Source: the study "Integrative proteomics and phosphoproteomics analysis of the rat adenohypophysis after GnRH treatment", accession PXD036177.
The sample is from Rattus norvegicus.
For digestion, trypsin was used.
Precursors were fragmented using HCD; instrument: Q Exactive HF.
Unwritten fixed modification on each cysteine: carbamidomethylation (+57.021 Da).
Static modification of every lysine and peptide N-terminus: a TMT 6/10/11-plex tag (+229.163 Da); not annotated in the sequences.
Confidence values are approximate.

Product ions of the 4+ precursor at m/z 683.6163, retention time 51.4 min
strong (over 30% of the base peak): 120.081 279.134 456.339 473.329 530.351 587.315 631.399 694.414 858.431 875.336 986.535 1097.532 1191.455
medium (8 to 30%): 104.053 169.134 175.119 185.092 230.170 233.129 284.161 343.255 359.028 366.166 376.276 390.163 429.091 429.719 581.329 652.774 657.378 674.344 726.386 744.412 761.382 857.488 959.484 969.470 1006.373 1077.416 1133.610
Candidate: IGQESLEFILVQADTPSSPSIDR (confident, 99%)
Modified residues: only the fixed ones; Calculated mass: 2730.4279 Da; Error: +3.0 ppm; Explained intensity: 32%; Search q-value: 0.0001; Residues the ladder does not order: G2-E4, I9-D14, P19-D22
Fragment assignments: 120.081 is F immonium, 858.431 is y8, 986.535 is b7, 587.315 is y5, 1133.610 is b8, 343.255 is b1, 429.719 is y8^2+, 744.412 is b5, 761.382 is y7, 674.344 is y6, 657.378 is b4, 857.488 is b6, 230.170 is whole tag, 175.119 is y1, 959.484 is y9